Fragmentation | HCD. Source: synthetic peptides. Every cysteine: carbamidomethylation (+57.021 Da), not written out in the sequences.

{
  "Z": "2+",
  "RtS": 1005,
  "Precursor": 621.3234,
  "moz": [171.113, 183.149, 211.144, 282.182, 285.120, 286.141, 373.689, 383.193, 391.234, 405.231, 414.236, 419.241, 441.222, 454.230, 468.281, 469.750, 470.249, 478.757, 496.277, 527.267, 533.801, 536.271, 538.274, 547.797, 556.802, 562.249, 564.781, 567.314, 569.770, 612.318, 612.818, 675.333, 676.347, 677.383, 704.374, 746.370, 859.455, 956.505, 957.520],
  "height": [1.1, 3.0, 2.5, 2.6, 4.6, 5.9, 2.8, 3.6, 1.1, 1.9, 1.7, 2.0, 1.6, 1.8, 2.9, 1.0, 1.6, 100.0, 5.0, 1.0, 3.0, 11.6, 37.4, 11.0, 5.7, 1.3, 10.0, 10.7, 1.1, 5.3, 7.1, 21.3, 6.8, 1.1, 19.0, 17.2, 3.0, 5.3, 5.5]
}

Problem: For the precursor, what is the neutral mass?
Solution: By the relation M = (m/z − 1.00728) × 2, M is 1240.632 Da.

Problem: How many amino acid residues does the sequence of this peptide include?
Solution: The peptide is 11 residues long.

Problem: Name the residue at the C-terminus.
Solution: E, that is, glutamate.

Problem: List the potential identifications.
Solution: LGDPIAHPRHE
How sure: very high, 99%

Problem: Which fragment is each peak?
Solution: {"y_2": 285.12, "y_3": 441.22, "y_4": 538.27, "y_5": 675.33, "y_6": 746.37, "y_6^2+": 373.69, "y_7": 859.46, "y_8": 956.51, "y_8^2+": 478.76, "y_9^2+": 536.27, "y_10^2+": 564.78, "b_2": 171.11, "b_3": 286.14, "b_4": 383.19, "b_5": 496.28, "b_6": 567.31, "b_7": 704.37, "b_9": 957.52, "b_10^2+": 547.80, "y_8-H2O^2+": 469.75, "y_8-NH3^2+": 470.25, "y_9-H2O^2+": 527.27, "a_5": 468.28, "prec-H2O^2+": 612.32, "internal PI-CO": 183.15, "internal PI": 211.14, "internal PIA": 282.18, "internal PIAH": 419.24, "prec-H2O^2+ isotope": 612.82}

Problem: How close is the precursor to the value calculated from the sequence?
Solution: Theoretical m/z 621.3229; mass error +0.8 ppm.